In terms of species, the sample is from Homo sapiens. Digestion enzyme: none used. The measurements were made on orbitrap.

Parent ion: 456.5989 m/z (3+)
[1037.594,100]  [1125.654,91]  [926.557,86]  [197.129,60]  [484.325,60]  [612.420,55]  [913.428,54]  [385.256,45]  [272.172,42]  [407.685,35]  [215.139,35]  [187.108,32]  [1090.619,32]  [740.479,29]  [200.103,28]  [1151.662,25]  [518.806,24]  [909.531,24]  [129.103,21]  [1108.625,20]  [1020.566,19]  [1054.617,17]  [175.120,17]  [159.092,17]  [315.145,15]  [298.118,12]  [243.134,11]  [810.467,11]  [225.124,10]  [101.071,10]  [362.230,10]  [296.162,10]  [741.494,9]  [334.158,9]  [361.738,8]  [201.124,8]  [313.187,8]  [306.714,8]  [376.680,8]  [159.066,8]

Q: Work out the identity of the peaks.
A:
ion	m/z
y1 +R	175.120
y2 +P	272.172
y3 +L	385.256
y4 +V	484.325
y5 +K	612.420
y5^2	306.714
y6 +Q	740.479
y7 +W	926.557
y8 +Q	1054.617
y9 +A	1125.654
b2 +EL	243.134
y6-17^2	362.230
y7-17	909.531
y8-17	1037.594
y9-17	1108.625
b2-18	225.124
b3-18	296.162
a2	215.139
int. AQ	200.103
int. LAQ	313.187
int. QW	315.145
Q immonium	101.071
W immonium	159.092

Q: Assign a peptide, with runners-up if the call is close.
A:
  ELAQWQKVLPR [0.99]